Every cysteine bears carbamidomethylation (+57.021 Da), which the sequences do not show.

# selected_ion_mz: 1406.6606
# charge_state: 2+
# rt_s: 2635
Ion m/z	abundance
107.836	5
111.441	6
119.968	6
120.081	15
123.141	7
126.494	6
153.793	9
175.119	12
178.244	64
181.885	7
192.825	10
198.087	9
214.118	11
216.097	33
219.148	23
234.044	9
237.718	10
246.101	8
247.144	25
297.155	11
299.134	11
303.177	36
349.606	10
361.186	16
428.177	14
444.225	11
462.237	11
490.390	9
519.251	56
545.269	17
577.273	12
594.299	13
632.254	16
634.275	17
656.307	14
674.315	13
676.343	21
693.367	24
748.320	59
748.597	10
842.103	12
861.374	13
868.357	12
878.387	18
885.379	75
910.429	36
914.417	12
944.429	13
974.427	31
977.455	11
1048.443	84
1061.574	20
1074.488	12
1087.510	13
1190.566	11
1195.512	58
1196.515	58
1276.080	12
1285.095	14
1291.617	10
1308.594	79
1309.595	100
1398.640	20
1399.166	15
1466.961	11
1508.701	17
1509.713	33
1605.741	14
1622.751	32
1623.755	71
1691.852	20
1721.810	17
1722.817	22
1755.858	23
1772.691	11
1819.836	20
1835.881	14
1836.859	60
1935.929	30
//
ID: FVNTTEADVNVNTVLFYHNDSEQR
Conf.: 0.99
Mods: none
Formula: C122H182N34O43
Error: -1.2 ppm
Share of listed intensity explained: 53%
Bond coverage: 17 of 23
Order not shown by the fragments: F1-V2, T5-D8, T13-V14, S21-E22
Labelled peaks: 120.081 (imm(F)); 175.119 (y1); 198.087 (internal NT-H2O); 214.118 (internal VN); 216.097 (internal NT); 219.148 (a2); 247.144 (b2); 303.177 (y2); 361.186 (b3); 444.225 (b4-H2O); 462.237 (b4); 519.251 (y4); 545.269 (b5-H2O); 634.275 (y5); 674.315 (b6-H2O); 748.320 (y6); 868.357 (y7-NH3); 878.387 (b8); 885.379 (y7); 977.455 (b9); 1048.443 (y8); 1190.566 (b11); 1195.512 (y9); 1196.515 (y9+i); 1308.594 (y10); 1309.595 (y10+i); 1508.701 (y12); 1622.751 (y13); 1721.810 (y14); 1722.817 (y14+i)

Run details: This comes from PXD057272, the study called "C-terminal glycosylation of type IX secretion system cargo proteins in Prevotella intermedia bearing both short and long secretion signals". Organism: Prevotella intermedia ATCC 25611 = DSM 20706. Sample conditions: strain: ATCC 25611; medium: brain-heart infusion and tryptic soy broth with hemin, vitamin K and cysteine; time: 24 h growth. Digestion protease: trypsin. The mass spectrometer used was Orbitrap Fusion Lumos, with HCD as the fragmentation method.